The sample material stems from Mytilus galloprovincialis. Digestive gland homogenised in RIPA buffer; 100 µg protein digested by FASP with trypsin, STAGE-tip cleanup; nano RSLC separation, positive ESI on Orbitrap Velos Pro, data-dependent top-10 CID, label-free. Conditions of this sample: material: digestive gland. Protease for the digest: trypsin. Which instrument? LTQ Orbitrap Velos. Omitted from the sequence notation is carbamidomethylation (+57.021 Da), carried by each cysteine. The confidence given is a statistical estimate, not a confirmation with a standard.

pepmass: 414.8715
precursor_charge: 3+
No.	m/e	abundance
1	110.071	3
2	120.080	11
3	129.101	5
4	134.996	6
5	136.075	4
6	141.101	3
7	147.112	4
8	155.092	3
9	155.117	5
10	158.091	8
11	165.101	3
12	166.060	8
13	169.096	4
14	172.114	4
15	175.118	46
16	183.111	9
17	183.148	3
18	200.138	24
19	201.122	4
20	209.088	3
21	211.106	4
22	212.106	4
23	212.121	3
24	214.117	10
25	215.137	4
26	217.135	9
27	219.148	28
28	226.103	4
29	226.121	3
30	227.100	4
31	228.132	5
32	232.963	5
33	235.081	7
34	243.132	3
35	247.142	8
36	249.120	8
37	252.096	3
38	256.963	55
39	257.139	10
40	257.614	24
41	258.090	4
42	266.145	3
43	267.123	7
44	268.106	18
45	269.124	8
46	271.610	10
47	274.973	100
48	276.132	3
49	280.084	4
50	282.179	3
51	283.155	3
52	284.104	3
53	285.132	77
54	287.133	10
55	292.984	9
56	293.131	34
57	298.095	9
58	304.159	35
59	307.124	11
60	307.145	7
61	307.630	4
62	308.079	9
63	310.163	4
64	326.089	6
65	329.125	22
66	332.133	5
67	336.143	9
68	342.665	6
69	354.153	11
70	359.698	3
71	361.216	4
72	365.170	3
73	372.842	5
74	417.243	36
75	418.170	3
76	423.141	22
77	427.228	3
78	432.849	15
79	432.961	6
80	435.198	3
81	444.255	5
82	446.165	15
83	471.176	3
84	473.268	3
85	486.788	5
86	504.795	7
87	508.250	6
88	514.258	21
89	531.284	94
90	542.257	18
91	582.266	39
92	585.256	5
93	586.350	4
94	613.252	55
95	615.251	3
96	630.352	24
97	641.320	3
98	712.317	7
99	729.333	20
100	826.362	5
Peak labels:
- y1, 175.118
- y2, 304.159
- y3, 417.243
- y4, 531.284
- y4²⁺, 266.145
- y5, 630.352
- b2, 285.132
- b4²⁺, 271.610
- b5, 613.252
- b6, 712.317
- b7, 826.362
- y1-NH3, 158.091
- y2-NH3, 287.133
- y4-NH3, 514.258
- b2-H2O, 267.123
- a2, 257.139
- a5, 585.256
- int(CPA), 329.125
- imm. H, 110.071
- imm. F, 120.080
Candidates:
1) FHCPAVNIER, very high
Modified residues: only the fixed ones
Calculated mass: 1241.5975 Da
Precursor error: -3.9 ppm
Intensity explained: 39%
Bond coverage: 7 of 9